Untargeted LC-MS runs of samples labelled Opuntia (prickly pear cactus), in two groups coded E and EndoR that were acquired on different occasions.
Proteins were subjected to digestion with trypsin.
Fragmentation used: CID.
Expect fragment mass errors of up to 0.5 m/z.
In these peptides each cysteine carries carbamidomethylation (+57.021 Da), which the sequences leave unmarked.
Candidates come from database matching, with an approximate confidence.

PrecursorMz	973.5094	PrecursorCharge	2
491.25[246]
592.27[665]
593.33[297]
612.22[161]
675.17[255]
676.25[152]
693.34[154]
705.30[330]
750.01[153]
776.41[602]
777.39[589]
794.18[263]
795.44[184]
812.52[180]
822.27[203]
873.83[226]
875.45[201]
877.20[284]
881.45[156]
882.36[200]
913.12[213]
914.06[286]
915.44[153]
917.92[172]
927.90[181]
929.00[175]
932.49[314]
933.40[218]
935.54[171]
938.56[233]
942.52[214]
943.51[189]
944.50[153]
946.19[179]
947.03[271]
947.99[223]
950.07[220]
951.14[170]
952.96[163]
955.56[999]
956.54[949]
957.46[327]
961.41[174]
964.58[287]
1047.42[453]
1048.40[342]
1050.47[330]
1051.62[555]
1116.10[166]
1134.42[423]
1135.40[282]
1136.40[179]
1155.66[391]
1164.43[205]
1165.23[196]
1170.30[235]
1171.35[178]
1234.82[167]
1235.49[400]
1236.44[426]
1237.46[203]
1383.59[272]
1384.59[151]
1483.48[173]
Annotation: y5 (491.25), y6 (592.27), y7 (705.30), y8 (776.41), y9 (875.45), y10 (932.49), y11 (1047.42), y12 (1134.42), y13 (1235.49), y10-NH3 (915.44), b6-H2O (693.34), parent-H2O 2+ (964.58), y6 iso1 (593.33), y10 iso1 (933.40), y11 iso1 (1048.40), y12 iso1 (1135.40)
Proposed sequence: FTLTTFTSN[Deamidated]GVAITSTGVK
Confidence in the match: fairly high, 95%
PTMs: deamidation on N9
Calculated mass: 1945.0044 Da
Error: -0.1 ppm
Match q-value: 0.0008
Precursor neutral mass: 1945.004 Da
Order not fixed by the main ion series: F1-F6, S15-K19